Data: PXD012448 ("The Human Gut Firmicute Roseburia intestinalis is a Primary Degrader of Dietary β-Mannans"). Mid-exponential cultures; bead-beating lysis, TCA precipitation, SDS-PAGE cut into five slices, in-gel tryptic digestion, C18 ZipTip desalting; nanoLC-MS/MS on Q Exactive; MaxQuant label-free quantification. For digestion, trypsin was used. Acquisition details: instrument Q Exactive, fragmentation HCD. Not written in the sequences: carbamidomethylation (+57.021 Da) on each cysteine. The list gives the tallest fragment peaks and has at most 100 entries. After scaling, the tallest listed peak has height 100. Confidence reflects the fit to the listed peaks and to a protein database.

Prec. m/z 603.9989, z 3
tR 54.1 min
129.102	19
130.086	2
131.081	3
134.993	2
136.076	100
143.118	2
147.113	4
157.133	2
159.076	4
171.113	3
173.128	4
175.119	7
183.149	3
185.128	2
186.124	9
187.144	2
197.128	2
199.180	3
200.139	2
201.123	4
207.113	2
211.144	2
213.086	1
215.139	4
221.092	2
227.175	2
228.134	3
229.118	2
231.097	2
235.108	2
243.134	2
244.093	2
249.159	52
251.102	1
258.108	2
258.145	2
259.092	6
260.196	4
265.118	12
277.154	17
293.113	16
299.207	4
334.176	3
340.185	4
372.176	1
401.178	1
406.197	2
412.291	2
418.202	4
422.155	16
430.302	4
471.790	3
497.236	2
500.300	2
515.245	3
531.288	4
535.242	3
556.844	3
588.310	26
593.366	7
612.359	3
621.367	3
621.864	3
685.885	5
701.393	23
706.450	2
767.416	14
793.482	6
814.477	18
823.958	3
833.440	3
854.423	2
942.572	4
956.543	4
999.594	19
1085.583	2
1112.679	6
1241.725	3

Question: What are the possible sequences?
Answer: YLYEEIGKILGLNER
Assignment confidence: 0.99

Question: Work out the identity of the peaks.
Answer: 136.08 [immonium Y]; 249.16 [a(2)]; 588.31 [y(5)]; 701.39 [y(6)]; 999.59 [y(9)]; 814.48 [y(7)]; 277.15 [b(2)]; 293.11 [int(YE)]; 422.16 [int(YEE)]; 767.42 [y(13) 2+]; 265.12 [int(YE-CO)]; 186.12 [int(GK)]; 175.12 [y(1)]; 259.09 [int(EE)]; 1112.68 [y(10)]; 685.89 [y(12) 2+]; 531.29 [y(4)]; 215.14 [int(EI-CO)]; 942.57 [y(8)]; 299.21 [int(IGK)]; 418.20 [y(3)]; 535.24 [int(LYEE)]; 823.96 [y(14) 2+]; 612.36 [y(11)-H2O 2+]; 199.18 [int(IL-CO)]; 228.13 [int(LN)]; 621.86 [y(11) 2+ isotope]; 621.37 [y(11) 2+]; 1241.73 [y(11)]; 171.11 [int(IG)]; 556.84 [y(10) 2+]; 471.79 [y(8) 2+]; 227.18 [int(IL)]; 412.29 [int(IGKI)]; 143.12 [int(IG-CO)]; 243.13 [int(EI)]; 406.20 [int(LYE)]; 500.30 [y(9) 2+]; 231.10 [int(EE-CO)]; 244.09 [int(NE)]; 200.14 [int(LN-CO)]; 372.18 [int(EEI)]; 401.18 [y(3)-NH3]